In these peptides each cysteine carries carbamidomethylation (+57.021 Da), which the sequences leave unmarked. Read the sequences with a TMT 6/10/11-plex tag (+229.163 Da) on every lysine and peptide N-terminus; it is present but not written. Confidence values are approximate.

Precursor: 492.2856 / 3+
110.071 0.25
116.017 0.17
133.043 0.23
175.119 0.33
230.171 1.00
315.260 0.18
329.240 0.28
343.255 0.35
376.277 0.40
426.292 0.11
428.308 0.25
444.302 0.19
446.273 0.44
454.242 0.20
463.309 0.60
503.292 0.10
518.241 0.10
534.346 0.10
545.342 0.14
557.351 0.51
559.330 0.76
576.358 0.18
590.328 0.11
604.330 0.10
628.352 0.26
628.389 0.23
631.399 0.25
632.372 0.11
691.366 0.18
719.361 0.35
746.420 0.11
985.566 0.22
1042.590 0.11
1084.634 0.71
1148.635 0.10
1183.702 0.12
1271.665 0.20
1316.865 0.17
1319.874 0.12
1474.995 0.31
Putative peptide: VVEATNSVTAVR
Match confidence: 99%
Alternatives: -
Chemical formula: C60[13C]4H112N17[15N]O21; Calculated monoisotopic mass: 1473.8354 Da; Share of listed intensity explained: 32%; Backbone bonds with an ion: 9 of 11; Source protein: Transcriptional regulator ATRX (ATRX, P46100); Residues: 2335-2346; Taxon: Homo sapiens
Annotated peaks: 230.171 is tag ion; 557.351 is b3; 446.273 is y4; 175.119 is y1; 329.240 is b1; 428.308 is b2; 628.389 is b4; 545.342 is y5; 632.372 is y6; 746.420 is y7

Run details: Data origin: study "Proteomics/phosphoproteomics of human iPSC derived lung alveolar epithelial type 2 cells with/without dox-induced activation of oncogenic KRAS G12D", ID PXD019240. Sampled organism(s): Homo sapiens. Sample details: strain: iPSC line with NKX2-1 GFP and SFTPC tdTomato reporters; material: iPSC-derived alveolar epithelial type 2 cells; genotype: doxycycline-inducible KRAS G12D in AAVS1; extract: whole proteome; tmt mix: doxycycline vs vehicle. The protease here was trypsin. For these measurements the instrument was Q Exactive HF-X. The peak lists were processed by MaxQuant, which moves fragments of known charge to their 1+ m/z.